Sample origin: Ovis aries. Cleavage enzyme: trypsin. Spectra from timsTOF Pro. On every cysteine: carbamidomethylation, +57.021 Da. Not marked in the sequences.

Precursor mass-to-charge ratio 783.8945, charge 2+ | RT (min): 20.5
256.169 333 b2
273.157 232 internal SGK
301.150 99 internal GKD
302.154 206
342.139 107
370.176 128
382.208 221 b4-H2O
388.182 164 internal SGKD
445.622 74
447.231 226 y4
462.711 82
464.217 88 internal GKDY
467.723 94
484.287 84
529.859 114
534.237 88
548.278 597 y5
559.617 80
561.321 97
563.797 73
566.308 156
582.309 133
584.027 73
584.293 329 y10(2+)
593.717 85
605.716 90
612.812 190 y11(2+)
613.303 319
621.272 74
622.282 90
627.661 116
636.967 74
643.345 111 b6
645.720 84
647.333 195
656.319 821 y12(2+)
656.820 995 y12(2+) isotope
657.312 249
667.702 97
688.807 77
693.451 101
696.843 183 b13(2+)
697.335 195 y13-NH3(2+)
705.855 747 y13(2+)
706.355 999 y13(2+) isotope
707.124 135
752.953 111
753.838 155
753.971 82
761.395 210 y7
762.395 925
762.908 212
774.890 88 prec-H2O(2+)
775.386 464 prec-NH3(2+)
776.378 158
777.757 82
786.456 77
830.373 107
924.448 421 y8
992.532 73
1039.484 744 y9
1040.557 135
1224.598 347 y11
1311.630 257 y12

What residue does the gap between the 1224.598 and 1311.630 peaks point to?
The observed gap, 87.032, agrees with the residue mass of serine (S), 87.032.

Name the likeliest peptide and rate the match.
1) [Carbamyl]-IVSGKDYNVTANSR	0.90

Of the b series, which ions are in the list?
b2, b6 and b13.